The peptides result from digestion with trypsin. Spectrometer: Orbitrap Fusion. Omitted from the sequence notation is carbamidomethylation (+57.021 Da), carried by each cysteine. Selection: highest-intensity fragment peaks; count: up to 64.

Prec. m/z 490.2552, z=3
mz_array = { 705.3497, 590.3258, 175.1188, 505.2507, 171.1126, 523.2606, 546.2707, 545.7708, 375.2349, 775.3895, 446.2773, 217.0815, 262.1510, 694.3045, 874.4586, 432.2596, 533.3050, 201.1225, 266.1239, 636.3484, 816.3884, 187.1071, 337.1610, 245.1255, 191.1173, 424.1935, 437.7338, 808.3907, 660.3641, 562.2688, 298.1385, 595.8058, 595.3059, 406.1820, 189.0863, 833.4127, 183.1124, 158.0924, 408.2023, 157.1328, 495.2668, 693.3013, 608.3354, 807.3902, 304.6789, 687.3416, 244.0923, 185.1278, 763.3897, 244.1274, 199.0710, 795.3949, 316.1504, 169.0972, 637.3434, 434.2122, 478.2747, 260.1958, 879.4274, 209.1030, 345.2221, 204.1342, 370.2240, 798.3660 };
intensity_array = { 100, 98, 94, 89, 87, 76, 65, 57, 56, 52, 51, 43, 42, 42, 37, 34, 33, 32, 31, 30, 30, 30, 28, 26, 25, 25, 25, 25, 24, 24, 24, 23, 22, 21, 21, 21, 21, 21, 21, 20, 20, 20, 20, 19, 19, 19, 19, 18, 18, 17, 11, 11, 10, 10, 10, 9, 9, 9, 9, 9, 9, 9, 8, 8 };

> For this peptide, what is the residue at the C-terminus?
It is arginine (R).

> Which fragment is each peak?
175.1188 [y1 +R]; 262.1510 [y2 +S]; 375.2349 [y3 +L]; 446.2773 [y4 +A]; 533.3050 [y5 +S]; 590.3258 [y6 +G]; 705.3497 [y7 +D]; 833.4127 [y8 +Q]; 266.1239 [b3 +AGH]; 337.1610 [b4 +A]; 424.1935 [b5 +S]; 523.2606 [b6 +V]; 636.3484 [b7 +L]; 879.4274 [b9 +QD]; 158.0924 [y1-NH3]; 245.1255 [y2-NH3]; 687.3416 [y7-H2O]; 816.3884 [y8-NH3]; 408.2023 [y8-H2O^2]; 406.1820 [b5-H2O]; 505.2507 [b6-H2O]; 595.3059 [b13-H2O^2]; 495.2668 [a6]; 157.1328 [internal AL-CO]; 169.0972 [internal SV-H2O]; 183.1124 [internal LS-H2O]; 185.1278 [internal AL]; 187.1071 [internal SV]; 201.1225 [internal LS]; 209.1030 [internal HA]; 244.0923 [internal QD]; 595.8058 [b13-H2O^2 13C]

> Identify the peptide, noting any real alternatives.
AGHASVLQDGSALSR (almost certain, 99%)

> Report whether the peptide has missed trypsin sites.
None were missed.

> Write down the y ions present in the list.
y1, y2, y3, y4, y5, y6, y7 and y8.